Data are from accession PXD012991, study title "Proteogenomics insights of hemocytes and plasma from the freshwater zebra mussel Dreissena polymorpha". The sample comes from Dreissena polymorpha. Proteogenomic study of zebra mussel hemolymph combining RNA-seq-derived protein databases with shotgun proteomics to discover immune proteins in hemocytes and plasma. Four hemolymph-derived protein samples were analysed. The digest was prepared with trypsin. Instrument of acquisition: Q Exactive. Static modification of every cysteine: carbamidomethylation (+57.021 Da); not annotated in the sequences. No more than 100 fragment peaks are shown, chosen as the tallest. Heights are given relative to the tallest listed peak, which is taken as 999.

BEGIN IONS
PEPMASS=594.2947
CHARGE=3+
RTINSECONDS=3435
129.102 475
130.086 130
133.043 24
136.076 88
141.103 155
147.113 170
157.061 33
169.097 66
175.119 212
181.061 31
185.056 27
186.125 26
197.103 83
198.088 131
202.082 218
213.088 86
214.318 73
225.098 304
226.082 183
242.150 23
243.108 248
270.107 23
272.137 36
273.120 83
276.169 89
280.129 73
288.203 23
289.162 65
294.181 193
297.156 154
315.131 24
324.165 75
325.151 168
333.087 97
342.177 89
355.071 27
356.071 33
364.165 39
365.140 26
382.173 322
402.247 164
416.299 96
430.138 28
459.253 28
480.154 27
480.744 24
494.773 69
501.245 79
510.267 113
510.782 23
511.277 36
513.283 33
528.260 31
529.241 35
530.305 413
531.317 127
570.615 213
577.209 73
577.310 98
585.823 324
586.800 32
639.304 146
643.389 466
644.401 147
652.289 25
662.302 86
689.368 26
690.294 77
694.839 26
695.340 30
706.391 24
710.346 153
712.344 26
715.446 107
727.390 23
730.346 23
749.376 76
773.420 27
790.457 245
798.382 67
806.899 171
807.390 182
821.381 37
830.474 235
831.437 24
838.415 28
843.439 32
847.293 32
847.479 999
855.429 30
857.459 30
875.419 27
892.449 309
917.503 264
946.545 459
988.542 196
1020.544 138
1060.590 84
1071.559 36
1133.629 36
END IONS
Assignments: 129.102 y1-H2O | 130.086 y1-NH3 | 133.043 immonium C(cam) | 141.103 a2 | 147.113 y1 | 169.097 b2 | 276.169 y2-H2O | 294.181 y2 | 510.782 y9²⁺ | 529.241 b10-H2O²⁺ | 570.615 y15³⁺ | 689.368 y6-NH3 | 706.391 y6 | 712.344 y12-NH3²⁺ | 749.376 y13²⁺ | 798.382 y14-NH3²⁺ | 806.899 y14²⁺ | 855.429 y15²⁺ | 875.419 y8-NH3 | 892.449 y8 | 1020.544 y9 | 1133.629 y10
Peptide matches:
1. APN[Deamidated]GCFLKGEQNGLFK	probable, 90%
Modifications: deamidation on N3; Calculated monoisotopic mass: 1779.8614 Da; Share of listed intensity explained: 22%; Cleavages seen: 9 of 15; Species: Dreissena polymorpha; Order not fixed by the main ion series: G4-F6, G9-E10, Q11-L14